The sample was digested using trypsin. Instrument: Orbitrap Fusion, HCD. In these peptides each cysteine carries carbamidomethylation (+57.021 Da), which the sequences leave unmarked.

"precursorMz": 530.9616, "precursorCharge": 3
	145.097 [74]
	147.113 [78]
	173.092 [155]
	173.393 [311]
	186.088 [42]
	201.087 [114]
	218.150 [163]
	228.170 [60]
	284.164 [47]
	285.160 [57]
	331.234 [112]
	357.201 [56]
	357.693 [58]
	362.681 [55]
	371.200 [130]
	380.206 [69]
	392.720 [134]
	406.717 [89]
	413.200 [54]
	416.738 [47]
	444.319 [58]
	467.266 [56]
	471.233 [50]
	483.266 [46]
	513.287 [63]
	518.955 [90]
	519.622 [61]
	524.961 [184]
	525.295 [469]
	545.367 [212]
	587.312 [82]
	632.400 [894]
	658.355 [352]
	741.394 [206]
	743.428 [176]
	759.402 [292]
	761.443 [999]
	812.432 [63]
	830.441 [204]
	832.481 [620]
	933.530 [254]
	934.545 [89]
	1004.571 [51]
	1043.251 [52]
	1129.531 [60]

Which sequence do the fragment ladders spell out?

With a charge of 3+, the precursor at m/z 530.9616 amounts to 1589.863 Da as a neutral molecule.

Stepping through the y ions from the C-terminus, beginning from water plus a proton (19.018):
y1 147.113: +128.095 = K
y2 218.150: +71.037 = A
y3 331.234: +113.084 = L/I
y4 444.319: +113.085 = L/I
y5 545.367: +101.048 = T
y6 632.400: +87.033 = S
y7 761.443: +129.043 = E
y8 832.481: +71.038 = A
y9 933.530: +101.049 = T
y10 1004.571: +71.041 = A
Step from the last y ion to MH+: 586.30 = an open gap

b series, read from the N-terminus, starting from a proton (1.007):
b2 228.170: +227.163 = a gap that could be K + V
b ion 587.312: +359.142 = an open gap
b ion 658.355: +71.043 = A
b ion 759.402: +101.047 = T
b ion 830.441: +71.039 = A

Sequence with mass gaps: <gap 227.163><gap 359.142>ATAESTLLAK. I and L are not distinguished.

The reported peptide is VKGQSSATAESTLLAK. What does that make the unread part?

VK accounts for the 227.163 gap (calc. 227.163).
GQSS accounts for the 359.142 gap (calc. 359.144).
Total: 1589.862 Da calculated, 1589.863 Da from the precursor.

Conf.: confident, 99%
Fragment annotation: 761.443 -> y7 | 632.400 -> y6 | 832.481 -> y8 | 525.295 -> precursor-NH3^3 | 658.355 -> b7 | 759.402 -> b8 | 933.530 -> y9 | 545.367 -> y5 | 741.394 -> b8-H2O | 830.441 -> b9 | 524.961 -> precursor-H2O^3 | 743.428 -> y7-H2O | 218.150 -> y2 | 173.092 -> AT internal | 371.200 -> b8-H2O^2 | 201.087 -> AE internal | 331.234 -> y3 | 406.717 -> b9-H2O^2 | 587.312 -> b6 | 147.113 -> y1 | 145.097 -> AT-CO internal | 380.206 -> b8^2 | 812.432 -> b9-H2O | 228.170 -> b2 | 444.319 -> y4 | 285.160 -> b6-H2O^2 | 467.266 -> y9^2 | 1004.571 -> y10 | 471.233 -> b10-H2O^2 | 416.738 -> y8^2 | 186.088 -> GQ internal